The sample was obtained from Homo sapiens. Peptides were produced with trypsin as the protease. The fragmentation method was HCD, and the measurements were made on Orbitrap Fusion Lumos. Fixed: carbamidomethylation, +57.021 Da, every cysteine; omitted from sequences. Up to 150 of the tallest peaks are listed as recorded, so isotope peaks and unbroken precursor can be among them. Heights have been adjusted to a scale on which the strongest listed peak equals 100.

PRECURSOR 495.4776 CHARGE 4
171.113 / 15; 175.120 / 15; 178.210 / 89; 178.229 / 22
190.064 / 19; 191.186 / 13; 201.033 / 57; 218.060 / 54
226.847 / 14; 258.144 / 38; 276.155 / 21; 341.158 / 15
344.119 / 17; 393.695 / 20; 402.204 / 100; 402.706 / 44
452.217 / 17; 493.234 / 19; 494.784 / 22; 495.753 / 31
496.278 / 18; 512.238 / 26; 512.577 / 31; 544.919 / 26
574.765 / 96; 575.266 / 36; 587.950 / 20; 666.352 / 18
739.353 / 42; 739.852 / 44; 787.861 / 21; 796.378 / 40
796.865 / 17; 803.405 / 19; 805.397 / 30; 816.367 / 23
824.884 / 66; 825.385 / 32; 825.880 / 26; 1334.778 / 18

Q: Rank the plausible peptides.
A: GCLGNSK(gg)TEDQRNEEK
Probability correct: 99%

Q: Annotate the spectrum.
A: y(2) at 276.155, y(6) at 803.405, y(6)²⁺ at 402.204, y(9)²⁺ at 574.765, y(11)²⁺ at 739.353, y(11)³⁺ at 493.234, y(12)²⁺ at 796.378, y(13)²⁺ at 824.884, y(14)³⁺ at 587.950, b(2) at 218.060, b(13)²⁺ at 787.861, y(2)-H2O at 258.144, y(6)-NH3²⁺ at 393.695, y(13)-NH3²⁺ at 816.367, a(2) at 190.064, internal LG at 171.113, y(6)²⁺ iso1 at 402.706, y(9)²⁺ iso1 at 575.266, y(11)²⁺ iso1 at 739.852, y(13)²⁺ iso1 at 825.385, y(13)²⁺ iso2 at 825.880

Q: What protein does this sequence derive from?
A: Guanine nucleotide-binding protein G(s) subunit alpha isoforms short (GNAS, P63092), residues 2 to 17.

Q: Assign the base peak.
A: Assignment for m/z 402.204: y(6)²⁺, i.e. the last 6 residues (QRNEEK), charge 2+.

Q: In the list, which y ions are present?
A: y2, y6, y9, y11, y12, y13 and y14.

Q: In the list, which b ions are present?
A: b2 and b13.